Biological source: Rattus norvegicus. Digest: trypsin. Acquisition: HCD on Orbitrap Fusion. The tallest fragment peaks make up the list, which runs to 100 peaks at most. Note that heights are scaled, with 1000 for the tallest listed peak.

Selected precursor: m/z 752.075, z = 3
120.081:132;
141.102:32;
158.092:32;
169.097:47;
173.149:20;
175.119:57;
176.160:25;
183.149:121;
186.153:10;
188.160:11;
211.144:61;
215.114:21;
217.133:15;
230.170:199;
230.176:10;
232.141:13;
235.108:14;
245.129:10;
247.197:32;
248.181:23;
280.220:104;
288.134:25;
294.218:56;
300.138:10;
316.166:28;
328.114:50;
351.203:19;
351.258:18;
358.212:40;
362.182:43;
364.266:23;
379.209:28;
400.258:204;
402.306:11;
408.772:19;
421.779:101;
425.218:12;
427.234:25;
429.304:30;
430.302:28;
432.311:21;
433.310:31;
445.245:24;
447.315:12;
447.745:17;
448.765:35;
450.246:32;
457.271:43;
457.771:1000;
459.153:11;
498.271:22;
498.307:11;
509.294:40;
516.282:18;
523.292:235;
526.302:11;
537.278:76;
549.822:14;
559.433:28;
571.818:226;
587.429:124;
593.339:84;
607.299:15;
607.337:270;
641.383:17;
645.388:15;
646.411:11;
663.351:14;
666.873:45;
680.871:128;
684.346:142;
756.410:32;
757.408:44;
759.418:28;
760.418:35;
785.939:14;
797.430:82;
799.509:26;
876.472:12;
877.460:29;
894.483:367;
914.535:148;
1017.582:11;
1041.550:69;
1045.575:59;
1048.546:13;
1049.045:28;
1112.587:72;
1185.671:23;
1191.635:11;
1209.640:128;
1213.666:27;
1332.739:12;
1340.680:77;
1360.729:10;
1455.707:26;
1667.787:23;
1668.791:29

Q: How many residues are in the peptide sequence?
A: 16 residues in total.

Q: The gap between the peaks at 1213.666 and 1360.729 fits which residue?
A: Here the gap is 147.063, a match for phenylalanine (F) with its residue mass of 147.068.

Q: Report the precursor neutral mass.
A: In daltons, 2253.203, from (m/z − 1.00728) × 3.

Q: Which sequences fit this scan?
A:
1) (+229.16)-K(+229.16)PDDMPAFPLFSAFGR - near certain, 99%

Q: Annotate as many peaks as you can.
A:
m/z 120.081: immonium F
m/z 141.102: internal PA-CO
m/z 158.092: y1-NH3
m/z 169.097: internal PA
m/z 175.119: y1
m/z 183.149: internal PL-CO
m/z 211.144: internal PL
m/z 215.114: y2-NH3
m/z 217.133: internal FP-CO
m/z 230.170: tag ion
m/z 232.141: y2
m/z 235.108: internal FS
m/z 245.129: internal FP
m/z 294.218: b1++
m/z 300.138: internal MPA
m/z 316.166: internal PAF
m/z 328.114: internal PDD
m/z 358.212: internal FPL
m/z 362.182: y3-NH3
m/z 379.209: y3
m/z 400.258: b3++
m/z 445.245: internal PLFS
m/z 447.745: y8++
m/z 448.765: b4-H2O++
m/z 450.246: y4
m/z 457.771: b4++
m/z 459.153: internal PDDM
m/z 516.282: internal PLFSA
m/z 523.292: b5++
m/z 526.302: internal PAFPL
m/z 537.278: y5
m/z 559.433: a1
m/z 571.818: b6++
m/z 587.429: b1
m/z 607.337: b7++
m/z 663.351: internal PLFSAF
m/z 680.871: b8++
m/z 684.346: y6
m/z 785.939: b10++
m/z 797.430: y7
m/z 799.509: b3
m/z 876.472: y8-H2O
m/z 877.460: y8-NH3
m/z 894.483: y8
m/z 914.535: b4
m/z 1017.582: a5
m/z 1041.550: y9
m/z 1045.575: b5
m/z 1112.587: y10
m/z 1185.671: a7
m/z 1191.635: y11-H2O
m/z 1209.640: y11
m/z 1213.666: b7
m/z 1332.739: a8
m/z 1340.680: y12
m/z 1360.729: b8
m/z 1455.707: y13
m/z 1667.787: y15
m/z 1668.791: y15 isotope